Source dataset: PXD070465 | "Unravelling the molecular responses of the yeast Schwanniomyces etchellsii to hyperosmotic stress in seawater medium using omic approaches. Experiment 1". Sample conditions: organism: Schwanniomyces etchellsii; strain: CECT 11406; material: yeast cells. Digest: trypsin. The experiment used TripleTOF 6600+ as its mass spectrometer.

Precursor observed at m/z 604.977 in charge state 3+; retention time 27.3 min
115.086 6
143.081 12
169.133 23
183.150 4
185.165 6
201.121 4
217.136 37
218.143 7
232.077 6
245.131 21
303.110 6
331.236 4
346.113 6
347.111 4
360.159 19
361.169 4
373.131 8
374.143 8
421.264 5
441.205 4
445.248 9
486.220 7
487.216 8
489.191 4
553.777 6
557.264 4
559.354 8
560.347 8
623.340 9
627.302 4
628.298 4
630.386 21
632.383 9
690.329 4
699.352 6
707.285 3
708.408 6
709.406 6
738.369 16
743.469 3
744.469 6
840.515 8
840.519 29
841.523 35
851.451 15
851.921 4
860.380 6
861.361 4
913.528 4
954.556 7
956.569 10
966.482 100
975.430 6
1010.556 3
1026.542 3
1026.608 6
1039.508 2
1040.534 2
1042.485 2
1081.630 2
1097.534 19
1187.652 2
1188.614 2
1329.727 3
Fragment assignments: a2+ at 115.086, b2+ at 143.081, y2-NH3+ at 201.121, y3+ at 331.236, b4+ at 373.131, b5+ at 486.220, b6+ at 557.264, y5+ at 559.354, b7+ at 628.298, y6+ at 630.386, y7+ at 743.469, y8+ at 840.519, y9+ at 954.556
Candidate: AADDIAAC[Carbamidomethyl]ANPIALDLAK
Confidence: 0.99
Could also be: none found
Modified residues: carbamidomethylation on C8 | Molecular formula: C77H129N21O27S | Cleavages seen: 11 of 17 | Order not fixed by the main ion series: C8-A9, L14-D15, L16-K18